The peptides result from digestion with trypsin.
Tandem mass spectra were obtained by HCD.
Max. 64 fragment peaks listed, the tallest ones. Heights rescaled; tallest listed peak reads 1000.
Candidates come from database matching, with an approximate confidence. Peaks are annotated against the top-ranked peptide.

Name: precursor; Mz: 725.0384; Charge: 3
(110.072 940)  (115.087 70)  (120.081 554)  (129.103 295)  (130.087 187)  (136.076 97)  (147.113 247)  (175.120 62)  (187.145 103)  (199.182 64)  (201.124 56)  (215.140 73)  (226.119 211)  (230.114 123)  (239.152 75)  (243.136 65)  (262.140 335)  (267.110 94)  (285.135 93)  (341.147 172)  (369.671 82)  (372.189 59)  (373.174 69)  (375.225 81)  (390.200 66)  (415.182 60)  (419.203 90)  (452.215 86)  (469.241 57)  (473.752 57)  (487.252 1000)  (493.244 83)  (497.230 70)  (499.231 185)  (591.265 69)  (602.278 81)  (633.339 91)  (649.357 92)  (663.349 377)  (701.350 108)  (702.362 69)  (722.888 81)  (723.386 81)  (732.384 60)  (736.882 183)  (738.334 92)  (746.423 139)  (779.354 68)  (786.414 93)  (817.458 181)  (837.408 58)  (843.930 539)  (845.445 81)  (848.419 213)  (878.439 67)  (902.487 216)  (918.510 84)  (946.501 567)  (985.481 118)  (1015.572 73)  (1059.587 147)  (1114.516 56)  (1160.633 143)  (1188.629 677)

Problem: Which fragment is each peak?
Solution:
- 147.113: y(1) +K
- 262.140: y(2) +D
- 390.200: y(3) +Q
- 487.252: y(4) +P
- 602.278: y(5) +D
- 701.350: y(6) +V
- 848.419: y(7) +F
- 985.481: y(8) +H
- 493.244: y(8)^2
- 1114.516: y(9) +E
- 633.339: b(5)
- 746.423: b(6) +L
- 817.458: b(7) +A
- 946.501: b(8) +E
- 473.752: b(8)^2
- 1059.587: b(9) +I
- 1188.629: b(10) +E
- 663.349: b(11)^2 +H
- 736.882: b(12)^2 +F
- 786.414: b(13)^2 +V
- 843.930: b(14)^2 +D
- 129.103: y(1)-18
- 130.087: y(1)-17
- 372.189: y(3)-18
- 373.174: y(3)-17
- 469.241: y(4)-18
- 239.152: b(2)-17
- 120.081: b(2)-17^2
- 918.510: a(8)
- 1160.633: a(10)
- 187.145: internal TL-28
- 215.140: internal TL
- 226.119: internal PQ
- 243.136: internal EI
- 267.110: internal EH
- 285.135: internal HF
- 341.147: internal DPQ
- 499.231: internal HFVD
- 110.072: H immonium

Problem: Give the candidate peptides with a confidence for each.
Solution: VREFTLAEIEHFVDPQDK
P(correct): 0.99

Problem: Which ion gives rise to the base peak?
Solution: The peak at m/z 487.252 is the ion y(4), which here means the last 4 residues (PQDK), charge 1+.

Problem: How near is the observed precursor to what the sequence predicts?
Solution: m/z calculated: 725.0357. Resulting error: +3.8 ppm.